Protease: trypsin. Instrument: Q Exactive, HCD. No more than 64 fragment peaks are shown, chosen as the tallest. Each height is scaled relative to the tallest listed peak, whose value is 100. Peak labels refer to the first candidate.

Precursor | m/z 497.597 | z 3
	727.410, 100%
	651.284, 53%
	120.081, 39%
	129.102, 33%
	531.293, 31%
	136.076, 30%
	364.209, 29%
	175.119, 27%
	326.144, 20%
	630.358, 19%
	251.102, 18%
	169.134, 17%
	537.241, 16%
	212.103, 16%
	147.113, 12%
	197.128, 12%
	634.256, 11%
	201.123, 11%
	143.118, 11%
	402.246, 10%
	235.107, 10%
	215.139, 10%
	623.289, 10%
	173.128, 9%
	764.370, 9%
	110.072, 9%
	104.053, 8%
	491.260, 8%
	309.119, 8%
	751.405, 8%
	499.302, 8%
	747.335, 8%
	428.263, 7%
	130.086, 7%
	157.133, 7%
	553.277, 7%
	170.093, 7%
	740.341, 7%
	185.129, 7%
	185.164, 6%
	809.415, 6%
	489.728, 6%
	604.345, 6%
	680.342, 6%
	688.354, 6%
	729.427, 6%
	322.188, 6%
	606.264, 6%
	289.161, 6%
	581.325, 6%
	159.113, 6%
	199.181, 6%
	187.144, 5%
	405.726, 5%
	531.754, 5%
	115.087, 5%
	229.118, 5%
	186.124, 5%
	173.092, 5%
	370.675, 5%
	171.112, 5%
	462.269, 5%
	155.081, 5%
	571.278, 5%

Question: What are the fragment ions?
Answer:
m/z 175.12: y1 +R
m/z 289.16: y2 +N
m/z 402.25: y3 +L
m/z 531.29: y4 +E
m/z 630.36: y5 +V
m/z 727.41: y6 +P
m/z 364.21: y6++
m/z 212.10: b2 +NP
m/z 326.14: b3 +N
m/z 537.24: b5 +PN
m/z 651.28: b6 +N
m/z 764.37: b7 +L
m/z 309.12: b3-NH3
m/z 634.26: b6-NH3
m/z 747.34: b7-NH3
m/z 623.29: a6
m/z 169.13: internal PV-CO
m/z 197.13: internal PV
m/z 201.12: internal VE-CO
m/z 229.12: internal VE

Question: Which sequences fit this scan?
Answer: NPNPNNLPVELNR 98%

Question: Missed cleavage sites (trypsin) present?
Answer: Zero missed sites.